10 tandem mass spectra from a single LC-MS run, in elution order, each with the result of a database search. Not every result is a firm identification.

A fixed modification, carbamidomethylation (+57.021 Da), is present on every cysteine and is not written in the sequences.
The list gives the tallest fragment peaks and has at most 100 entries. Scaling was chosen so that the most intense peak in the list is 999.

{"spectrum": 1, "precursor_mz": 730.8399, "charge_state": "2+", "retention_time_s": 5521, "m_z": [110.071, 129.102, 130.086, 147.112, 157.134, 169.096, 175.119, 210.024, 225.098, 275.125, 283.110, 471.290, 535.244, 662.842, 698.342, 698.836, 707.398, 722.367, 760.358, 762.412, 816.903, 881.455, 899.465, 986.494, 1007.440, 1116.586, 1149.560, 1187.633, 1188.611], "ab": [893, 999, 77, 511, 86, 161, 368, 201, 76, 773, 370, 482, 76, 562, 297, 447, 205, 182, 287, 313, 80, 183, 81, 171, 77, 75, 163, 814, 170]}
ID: M(ox)YYSHSGFPGGIK via the M+1 peak
Est. probability: 0.99
Chemical formula: C67H94N16O19S
Intensity explained: 46%
Labelled peaks: 110.071 -> imm(H), 129.102 -> y1-H2O, 130.086 -> y1-NH3, 147.112 -> y1, 283.110 -> a2, 471.290 -> y5, 762.412 -> y8, 881.455 -> y9-H2O, 899.465 -> y9, 986.494 -> y10, 1149.560 -> y11

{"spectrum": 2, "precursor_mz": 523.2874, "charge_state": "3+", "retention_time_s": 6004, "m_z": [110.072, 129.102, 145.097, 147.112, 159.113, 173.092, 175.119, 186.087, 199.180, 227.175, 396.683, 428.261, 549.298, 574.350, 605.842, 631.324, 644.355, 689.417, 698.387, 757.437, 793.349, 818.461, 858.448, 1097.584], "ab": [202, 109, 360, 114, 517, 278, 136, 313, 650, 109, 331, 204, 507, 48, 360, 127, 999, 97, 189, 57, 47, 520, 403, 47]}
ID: ATGQLGQ(deam)SHLLSQVK
Est. probability: 0.70
Also possible: ATGQLGQSHLLSQ(deam)VK (prob. 0.05); something else (prob. 0.25)
Labelled peaks under the best match: 110.072 -> imm(H), 129.102 -> y1-H2O, 145.097 -> a2, 147.112 -> y1, 173.092 -> b2, 549.298 -> y10++, 574.350 -> y5, 605.842 -> y11++, 698.387 -> y13++, 1097.584 -> y10

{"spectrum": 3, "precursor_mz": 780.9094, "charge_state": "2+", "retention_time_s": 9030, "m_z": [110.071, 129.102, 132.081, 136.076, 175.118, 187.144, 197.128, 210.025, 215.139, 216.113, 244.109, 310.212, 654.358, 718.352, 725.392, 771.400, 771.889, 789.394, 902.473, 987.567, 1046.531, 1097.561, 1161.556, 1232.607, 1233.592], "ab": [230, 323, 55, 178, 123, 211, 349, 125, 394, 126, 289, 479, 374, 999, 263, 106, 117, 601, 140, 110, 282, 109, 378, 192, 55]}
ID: ITLADGSLAPLDM(ox)AR via the M+1 peak
Est. probability: 0.99
Chemical formula: C66H114N18O23S
Intensity explained: 77%
Labelled peaks: 175.118 -> y1, 187.144 -> a2, 197.128 -> b2-H2O, 215.139 -> b2, 310.212 -> b3-H2O, 654.358 -> y6-CH4SO, 718.352 -> y6, 725.392 -> y7-CH4SO, 771.400 -> parent-H2O++, 771.889 -> parent-NH3++, 789.394 -> y7, 902.473 -> y8, 1046.531 -> y10, 1097.561 -> y11-CH4SO, 1161.556 -> y11, 1232.607 -> y12

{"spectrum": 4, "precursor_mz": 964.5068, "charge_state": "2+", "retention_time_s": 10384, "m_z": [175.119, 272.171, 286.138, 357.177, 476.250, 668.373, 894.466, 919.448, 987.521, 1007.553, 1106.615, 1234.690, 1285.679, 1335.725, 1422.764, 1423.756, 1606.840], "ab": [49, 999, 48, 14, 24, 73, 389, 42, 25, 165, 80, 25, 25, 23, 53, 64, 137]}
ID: LGDAFSTQVLPEPIADPR via the M+2 peak
Est. probability: 0.99
Chemical formula: C86H136N22O28
Intensity explained: 91%
Labelled peaks: 175.119 -> y1, 272.171 -> y2, 286.138 -> b3, 357.177 -> b4, 668.373 -> y6, 894.466 -> y8, 919.448 -> b9, 1007.553 -> y9, 1106.615 -> y10, 1234.690 -> y11, 1335.725 -> y12, 1422.764 -> y13, 1423.756 -> y13 isotope

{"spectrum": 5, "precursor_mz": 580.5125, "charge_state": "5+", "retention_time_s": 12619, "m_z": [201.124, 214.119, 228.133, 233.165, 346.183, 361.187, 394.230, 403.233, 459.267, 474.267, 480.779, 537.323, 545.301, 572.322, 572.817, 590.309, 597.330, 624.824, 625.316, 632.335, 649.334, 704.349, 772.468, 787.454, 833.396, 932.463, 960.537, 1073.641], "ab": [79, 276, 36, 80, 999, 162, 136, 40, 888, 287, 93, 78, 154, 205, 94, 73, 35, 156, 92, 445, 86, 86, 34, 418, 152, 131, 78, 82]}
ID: NVFLQLNADKIAGKPENIVENMINGR via the M+1 peak
Est. probability: 0.85
Also possible: something else (prob. 0.15)
Chemical formula: C126H209N37O39S
Intensity explained: 56%
Labelled peaks: 214.119 -> b2, 228.133 -> internal-LN, 346.183 -> y3, 361.187 -> b3, 459.267 -> y4, 474.267 -> b4, 590.309 -> y5, 704.349 -> y6, 833.396 -> y7, 932.463 -> y8

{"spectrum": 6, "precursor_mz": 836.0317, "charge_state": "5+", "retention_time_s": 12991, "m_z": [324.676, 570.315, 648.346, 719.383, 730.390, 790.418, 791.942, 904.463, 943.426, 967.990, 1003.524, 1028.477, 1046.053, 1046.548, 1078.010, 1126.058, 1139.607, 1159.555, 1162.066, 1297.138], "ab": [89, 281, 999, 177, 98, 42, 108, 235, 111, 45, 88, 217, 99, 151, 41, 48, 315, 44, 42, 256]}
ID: ATLLNKPVDWTQLDHVTSACAEAAPQLAGIVNAAPSAAFR via the M+1 peak
Est. probability: 0.50
Also possible: ATLLN(deam)KPVDWTQLDHVTSACAEAAPQLAGIVNAAPSAAFR (prob. 0.10); something else (prob. 0.40)
Labelled peaks under the best match: 324.676 -> y6++, 648.346 -> y6, 719.383 -> y7, 790.418 -> y8, 791.942 -> y16++, 904.463 -> y9, 1003.524 -> y10, 1046.053 -> b19++, 1046.548 -> b19++ isotope, 1126.058 -> b20++, 1297.138 -> b24++

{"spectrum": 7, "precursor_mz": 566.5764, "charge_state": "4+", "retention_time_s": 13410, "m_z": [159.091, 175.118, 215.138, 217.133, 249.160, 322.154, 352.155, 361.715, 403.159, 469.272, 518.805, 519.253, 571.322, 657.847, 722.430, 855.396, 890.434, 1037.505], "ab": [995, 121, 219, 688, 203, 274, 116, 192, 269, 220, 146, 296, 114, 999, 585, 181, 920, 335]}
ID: RAGVGIHFVVYDLIPLLHSR via the M+1 peak
Est. probability: 0.90
Chemical formula: C106H168N30O25
Intensity explained: 33%
Labelled peaks: 175.118 -> y1, 361.715 -> y6++, 469.272 -> b9++, 518.805 -> b10++, 657.847 -> b12++, 722.430 -> y6

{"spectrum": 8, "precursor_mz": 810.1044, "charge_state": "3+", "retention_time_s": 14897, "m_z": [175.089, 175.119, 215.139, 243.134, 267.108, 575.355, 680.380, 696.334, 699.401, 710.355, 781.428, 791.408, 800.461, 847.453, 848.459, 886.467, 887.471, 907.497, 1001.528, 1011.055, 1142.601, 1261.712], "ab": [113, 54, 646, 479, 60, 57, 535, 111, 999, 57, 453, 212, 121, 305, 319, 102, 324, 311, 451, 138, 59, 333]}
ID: EIYPPGPLIFNALNSTPLDQVK via the M+2 peak
Est. probability: 0.90
Chemical formula: C113H176N26O33
Intensity explained: 52%
Labelled peaks: 215.139 -> a2, 243.134 -> b2, 575.355 -> internal-PPGPLI, 699.401 -> y6, 800.461 -> y7, 887.471 -> y8, 1001.528 -> y9, 1011.055 -> y19++

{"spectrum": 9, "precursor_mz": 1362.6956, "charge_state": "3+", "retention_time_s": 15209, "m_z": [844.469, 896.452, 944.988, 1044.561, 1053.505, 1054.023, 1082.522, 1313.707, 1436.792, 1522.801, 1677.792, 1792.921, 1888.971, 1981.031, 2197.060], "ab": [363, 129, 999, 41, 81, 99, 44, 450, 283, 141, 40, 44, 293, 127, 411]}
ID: LFTVTTAGESHGPALVAIVDGCPPGLEISLADLQHDLDR via the M+1 peak
Est. probability: 0.40
Also possible: LFTVTTAGESHGPALVAIVDGCPPGLELSLADLQHDLDR via the M+1 peak (prob. 0.15); something else (prob. 0.45)
Labelled peaks under the best match: 896.452 -> y7, 944.988 -> y17++, 1053.505 -> y19++, 1082.522 -> y9, 1888.971 -> y17, 2197.060 -> b22

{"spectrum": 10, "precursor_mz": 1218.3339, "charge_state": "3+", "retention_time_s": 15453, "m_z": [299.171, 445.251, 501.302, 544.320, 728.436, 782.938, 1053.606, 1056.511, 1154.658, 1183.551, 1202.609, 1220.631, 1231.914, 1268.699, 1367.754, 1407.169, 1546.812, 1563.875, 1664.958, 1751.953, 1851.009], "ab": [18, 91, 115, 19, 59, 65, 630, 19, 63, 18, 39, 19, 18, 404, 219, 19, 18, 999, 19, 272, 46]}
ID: EELSGSTITLTSLGALGGIVSTPVVNTPEVAIVGVNR via the M+2 peak
Est. probability: 0.90
Chemical formula: C159H272N42O55
Intensity explained: 90%
Labelled peaks: 299.171 -> internal-GALG, 445.251 -> y4, 544.320 -> y5, 728.436 -> y7, 1053.606 -> y10, 1154.658 -> y11, 1268.699 -> y12, 1367.754 -> y13, 1563.875 -> y15, 1664.958 -> y16, 1751.953 -> y17, 1851.009 -> y18

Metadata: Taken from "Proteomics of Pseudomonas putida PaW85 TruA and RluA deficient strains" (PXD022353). In terms of species, the sample is from Pseudomonas putida KT2440. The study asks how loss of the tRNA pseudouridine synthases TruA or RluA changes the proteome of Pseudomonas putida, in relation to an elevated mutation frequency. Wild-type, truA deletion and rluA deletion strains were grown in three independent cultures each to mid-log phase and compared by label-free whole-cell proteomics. The sample: strain: PaW85 (KT2440 isogenic); material: whole cells; genotype: wild type; medium: M9 glucose + casamino acids; time: mid-log phase. The digestion used trypsin. Spectra were acquired on LTQ Orbitrap XL.